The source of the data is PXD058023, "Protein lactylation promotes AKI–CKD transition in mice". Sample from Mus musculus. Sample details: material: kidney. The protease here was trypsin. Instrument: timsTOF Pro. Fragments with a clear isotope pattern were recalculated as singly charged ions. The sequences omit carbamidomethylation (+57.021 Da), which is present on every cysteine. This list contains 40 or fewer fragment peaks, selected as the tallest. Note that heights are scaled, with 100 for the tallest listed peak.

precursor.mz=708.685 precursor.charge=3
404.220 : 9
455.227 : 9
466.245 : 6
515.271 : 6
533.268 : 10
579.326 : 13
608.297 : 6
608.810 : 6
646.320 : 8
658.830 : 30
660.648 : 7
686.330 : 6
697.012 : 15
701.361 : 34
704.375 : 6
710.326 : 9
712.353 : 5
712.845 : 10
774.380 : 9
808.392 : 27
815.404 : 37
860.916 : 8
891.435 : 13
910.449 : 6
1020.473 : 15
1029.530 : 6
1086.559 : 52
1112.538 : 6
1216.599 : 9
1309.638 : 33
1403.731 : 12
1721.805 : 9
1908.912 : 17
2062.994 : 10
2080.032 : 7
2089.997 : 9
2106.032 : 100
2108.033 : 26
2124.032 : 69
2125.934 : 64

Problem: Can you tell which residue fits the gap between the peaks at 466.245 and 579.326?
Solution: The spacing of 113.081 matches leucine or isoleucine (L/I), whose residue mass is 113.084.

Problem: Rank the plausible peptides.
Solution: HQTVLDNTEGK[hydroxyisobutyryl]NPAEWAK (probable)

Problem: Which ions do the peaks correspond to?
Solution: 455.227 [b8++]; 466.245 [b4]; 515.271 [y8++]; 533.268 [y4]; 579.326 [b5]; 608.297 [y10++]; 646.320 [b11-H2O++]; 658.830 [y11++]; 701.361 [y6]; 712.353 [b12++]; 808.392 [b7]; 815.404 [y7]; 860.916 [b15++]; 891.435 [b8-H2O]; 1020.473 [b9-H2O]; 1029.530 [y8]; 1086.559 [y9]; 1309.638 [b11]; 2124.032 [parent]